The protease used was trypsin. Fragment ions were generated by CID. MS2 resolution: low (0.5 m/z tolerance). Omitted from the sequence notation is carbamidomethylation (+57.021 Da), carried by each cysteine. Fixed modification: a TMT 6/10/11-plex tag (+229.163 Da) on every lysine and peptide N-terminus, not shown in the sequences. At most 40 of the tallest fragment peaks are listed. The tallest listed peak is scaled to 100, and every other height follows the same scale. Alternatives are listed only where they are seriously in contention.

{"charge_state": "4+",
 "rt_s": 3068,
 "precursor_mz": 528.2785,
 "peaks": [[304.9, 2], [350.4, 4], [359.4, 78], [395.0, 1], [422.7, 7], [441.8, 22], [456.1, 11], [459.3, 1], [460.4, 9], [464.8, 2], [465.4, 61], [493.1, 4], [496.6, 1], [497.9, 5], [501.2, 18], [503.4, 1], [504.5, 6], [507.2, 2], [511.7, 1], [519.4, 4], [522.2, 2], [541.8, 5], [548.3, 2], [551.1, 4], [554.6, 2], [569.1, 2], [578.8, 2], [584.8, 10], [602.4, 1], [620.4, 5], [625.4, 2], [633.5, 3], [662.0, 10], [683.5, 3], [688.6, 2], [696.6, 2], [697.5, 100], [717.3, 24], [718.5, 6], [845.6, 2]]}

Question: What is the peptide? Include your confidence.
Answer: EIRLEHEEGAPCTAIR
Probability correct: 99%

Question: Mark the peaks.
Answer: 697.5 [b10++], 359.4 [y3], 465.4 [b10+++], 717.3 [y6], 441.8 [b9+++], 662.0 [b9++], 584.8 [b13+++ or y15+++], 460.4 [y4], 718.5 [y6 iso1], 504.5 [b6++], 620.4 [y5], 633.5 [b8++], 845.6 [y8], 569.1 [b7++]